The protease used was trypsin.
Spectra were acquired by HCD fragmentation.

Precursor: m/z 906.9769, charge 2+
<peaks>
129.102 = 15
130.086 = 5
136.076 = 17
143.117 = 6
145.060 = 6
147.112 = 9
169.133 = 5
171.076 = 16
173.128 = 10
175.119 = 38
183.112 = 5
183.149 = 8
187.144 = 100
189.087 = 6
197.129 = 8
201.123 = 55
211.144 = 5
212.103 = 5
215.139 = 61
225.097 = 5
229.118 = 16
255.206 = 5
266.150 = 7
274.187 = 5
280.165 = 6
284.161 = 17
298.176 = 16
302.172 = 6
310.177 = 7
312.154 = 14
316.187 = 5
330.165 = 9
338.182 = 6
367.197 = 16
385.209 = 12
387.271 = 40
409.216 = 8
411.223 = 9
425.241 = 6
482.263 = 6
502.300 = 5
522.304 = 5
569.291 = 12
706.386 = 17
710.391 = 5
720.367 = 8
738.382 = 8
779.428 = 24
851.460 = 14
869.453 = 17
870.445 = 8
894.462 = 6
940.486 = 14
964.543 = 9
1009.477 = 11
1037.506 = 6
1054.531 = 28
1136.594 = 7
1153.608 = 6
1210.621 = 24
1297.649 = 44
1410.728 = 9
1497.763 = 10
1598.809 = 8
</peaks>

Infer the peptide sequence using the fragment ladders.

Precursor m/z 906.9769, charge 2+, neutral mass 1811.939 Da.

The y-ion series, read from the C-terminus, with a start of 19.018 (water plus a proton):
y1 175.119: +156.101 = R
y2 274.187: +99.068 = V
y3 387.271: +113.084 = L/I
y4 502.300: +115.029 = D
y6 706.386: +204.086 = a gap, perhaps F + G
y7 869.453: +163.067 = Y
y8 940.486: +71.033 = A
y9 1054.531: +114.045 = N
y10 1153.608: +99.077 = V
y11 1210.621: +57.013 = G
y12 1297.649: +87.028 = S
y13 1410.728: +113.079 = L/I
y14 1497.763: +87.035 = S
y15 1598.809: +101.046 = T
From the final y ion to the full peptide (MH+): 214.14 = a gap, perhaps L/I + T

b series | from N-terminus | start H+ (1.007):
b2 215.139: +214.132 = a gap, perhaps L/I + T
b3 316.187: +101.048 = T

Combined: [214.132 Da]TSLSGVNAY[204.086 Da]DLVR. These steps give only the mass of each gap. L is written for L/I.

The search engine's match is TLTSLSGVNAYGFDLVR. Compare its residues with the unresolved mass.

TL accounts for the 214.132 gap (calc. 214.132).
GF accounts for the 204.086 gap (calc. 204.090).
The peptide's calculated mass is 1811.942 Da.

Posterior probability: 99%
What each peak is: 136.076 immonium Y, 145.060 int(SG), 171.076 int(TS-H2O), 173.128 int(SL-CO), 175.119 y1, 183.112 int(SL-H2O), 187.144 a2, 189.087 int(TS), 197.129 b2-H2O, 201.123 int(SL), 215.139 b2, 229.118 int(DL), 274.187 y2, 284.161 int(LTS-H2O), 298.176 b3-H2O, 302.172 int(LTS), 316.187 b3, 385.209 b4-H2O, 387.271 y3, 502.300 y4, 706.386 y6, 869.453 y7, 940.486 y8, 1037.506 y9-NH3, 1054.531 y9, 1153.608 y10, 1210.621 y11, 1297.649 y12, 1410.728 y13, 1497.763 y14, 1598.809 y15